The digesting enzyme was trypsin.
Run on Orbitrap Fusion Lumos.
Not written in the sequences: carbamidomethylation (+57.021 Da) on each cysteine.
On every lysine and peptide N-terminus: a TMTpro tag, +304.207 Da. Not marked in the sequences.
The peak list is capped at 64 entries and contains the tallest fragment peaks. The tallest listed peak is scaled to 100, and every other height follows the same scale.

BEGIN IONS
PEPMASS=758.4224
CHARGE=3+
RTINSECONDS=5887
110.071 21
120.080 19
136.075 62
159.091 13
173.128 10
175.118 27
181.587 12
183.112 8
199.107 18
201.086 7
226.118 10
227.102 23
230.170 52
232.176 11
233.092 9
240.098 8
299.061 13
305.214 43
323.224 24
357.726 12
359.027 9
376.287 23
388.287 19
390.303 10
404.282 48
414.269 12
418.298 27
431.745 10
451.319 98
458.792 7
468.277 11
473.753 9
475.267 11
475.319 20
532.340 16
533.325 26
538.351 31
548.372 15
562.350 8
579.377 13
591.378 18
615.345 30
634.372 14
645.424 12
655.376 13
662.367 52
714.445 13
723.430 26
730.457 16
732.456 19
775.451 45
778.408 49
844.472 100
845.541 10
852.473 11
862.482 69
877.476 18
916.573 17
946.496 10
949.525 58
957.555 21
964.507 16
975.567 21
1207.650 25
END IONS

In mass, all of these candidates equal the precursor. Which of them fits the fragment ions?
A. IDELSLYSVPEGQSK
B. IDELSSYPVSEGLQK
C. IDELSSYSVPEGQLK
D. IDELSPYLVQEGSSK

(A)
Count the b and y ions that match: 12 for A, 8 for B, 8 for C and 7 for D.

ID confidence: confident, 99%
Fragment assignments: 844.472 b5-H2O; 451.319 y1; 862.482 b5; 136.075 immonium Y; 949.525 y6; 662.367 b3; 775.451 b4; 305.214 whole tag; 538.351 y2; 418.298 b1; 723.430 y4; 533.325 b2; 1207.650 b8-H2O; 227.102 PE internal; 957.555 b6-H2O; 975.567 b6; 199.107 PE-CO internal; 634.372 a3; 475.267 y6²⁺; 852.473 y5; 390.303 a1